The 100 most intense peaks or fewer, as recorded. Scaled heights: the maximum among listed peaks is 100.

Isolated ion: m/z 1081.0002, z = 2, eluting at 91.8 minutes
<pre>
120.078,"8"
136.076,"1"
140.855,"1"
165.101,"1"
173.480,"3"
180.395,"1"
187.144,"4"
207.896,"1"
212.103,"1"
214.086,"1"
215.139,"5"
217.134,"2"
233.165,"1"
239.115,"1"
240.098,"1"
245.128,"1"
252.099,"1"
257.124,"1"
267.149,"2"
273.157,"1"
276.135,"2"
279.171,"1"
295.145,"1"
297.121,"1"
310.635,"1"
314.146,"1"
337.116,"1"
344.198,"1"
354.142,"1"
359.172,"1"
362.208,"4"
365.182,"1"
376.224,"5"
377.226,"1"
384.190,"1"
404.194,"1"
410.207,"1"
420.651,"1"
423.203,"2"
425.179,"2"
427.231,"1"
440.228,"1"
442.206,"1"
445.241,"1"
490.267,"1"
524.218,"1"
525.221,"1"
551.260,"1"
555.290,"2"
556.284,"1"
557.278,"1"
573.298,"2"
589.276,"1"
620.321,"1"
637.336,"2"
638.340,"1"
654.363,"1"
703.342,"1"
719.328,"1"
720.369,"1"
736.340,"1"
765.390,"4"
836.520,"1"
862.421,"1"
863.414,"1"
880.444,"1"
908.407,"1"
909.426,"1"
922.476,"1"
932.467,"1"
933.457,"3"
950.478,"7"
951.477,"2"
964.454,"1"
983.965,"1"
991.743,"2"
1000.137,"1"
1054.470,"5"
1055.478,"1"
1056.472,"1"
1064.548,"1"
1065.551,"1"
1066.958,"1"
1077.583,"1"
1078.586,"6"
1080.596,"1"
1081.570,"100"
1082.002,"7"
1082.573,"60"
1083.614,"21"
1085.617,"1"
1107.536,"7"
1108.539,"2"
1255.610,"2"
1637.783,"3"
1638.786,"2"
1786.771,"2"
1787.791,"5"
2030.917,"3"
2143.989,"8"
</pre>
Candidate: FM[Oxidation]TGAPTGQFPTGSSSTNPFL
Estimated confidence: very likely
Modifications: oxidation on M2; Bonds covered: 6 of 20; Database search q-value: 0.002; Source protein: Arf-GAP domain and FG repeat-containing protein 1 (AGFG1, P52594); Protein positions: 542-562; Organism: Homo sapiens; Precursor neutral mass: 2159.986 Da; Residues whose order the peaks leave open: F1-A5, P6-F10, P11-T12, G13-T17, F20-L21
Marked peaks: 279.171 y2+; 359.172 NPF internal; 376.224 y3+; 377.226 y3+ isotope; 384.190 PTGQ internal; 490.267 y4+; 524.218 b5+; 525.221 b5+ isotope; 909.426 y9+; 1054.470 b10+; 1055.478 b10+ isotope; 1107.536 y11+; 1108.539 y11+ isotope; 1637.783 y16+; 1638.786 y16+ isotope

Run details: Derived from Homo sapiens. Recorded for this sample: run type: fraction series; strain: SK-N-MC expressing HLA-A*02:01; material: cells; health: Ewing sarcoma; treatment: untreated; extract: HLA class I peptides (bb7.2 immunoprecipitation); fraction: 9. The analysis was done without digesting the sample with a protease. Which instrument? Orbitrap Fusion.